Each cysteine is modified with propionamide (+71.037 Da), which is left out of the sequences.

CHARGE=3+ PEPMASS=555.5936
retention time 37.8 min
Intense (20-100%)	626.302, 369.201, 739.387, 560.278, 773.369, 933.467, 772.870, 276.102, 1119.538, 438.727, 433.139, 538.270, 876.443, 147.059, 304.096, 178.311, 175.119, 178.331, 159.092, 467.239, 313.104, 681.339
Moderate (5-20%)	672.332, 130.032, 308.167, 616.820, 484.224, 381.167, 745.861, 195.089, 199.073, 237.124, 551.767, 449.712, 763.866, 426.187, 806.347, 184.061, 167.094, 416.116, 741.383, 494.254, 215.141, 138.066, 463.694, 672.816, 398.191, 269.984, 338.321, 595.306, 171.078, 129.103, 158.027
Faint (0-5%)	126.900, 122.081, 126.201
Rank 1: CEEIWGHLAADGHR
Reliability: 99%
Mods: only the fixed ones | Molecular formula: C71H105N23O22S | Neutral mass: 1663.759 Da
Marked peaks:
- a1, 147.059
- imm. W, 159.092
- int GH-CO, 167.094
- y1, 175.119
- int GH, 195.089
- a2, 276.102
- b2, 304.096
- y3, 369.201
- int WGH, 381.167
- b3, 433.139
- y8^2+, 438.727
- b7^2+, 463.694
- y9^2+, 467.239
- y4, 484.224
- int IWGH, 494.254
- y10-NH3^2+, 551.767
- y10^2+, 560.278
- y11^2+, 616.820
- y6, 626.302
- y12-H2O^2+, 672.332
- y12^2+, 681.339
- y7, 739.387
- y13^2+, 745.861
- y8, 876.443
- y9, 933.467
- y10, 1119.538

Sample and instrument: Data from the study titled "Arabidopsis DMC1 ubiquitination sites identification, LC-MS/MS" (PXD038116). Recorded for this sample: organism: Arabidopsis thaliana; material: recombinant DMC1 protein purified from Escherichia coli; treatment: in vitro ubiquitination assay. The protein sample was treated with trypsin for digestion. What were the spectra measured on? Orbitrap Fusion Lumos.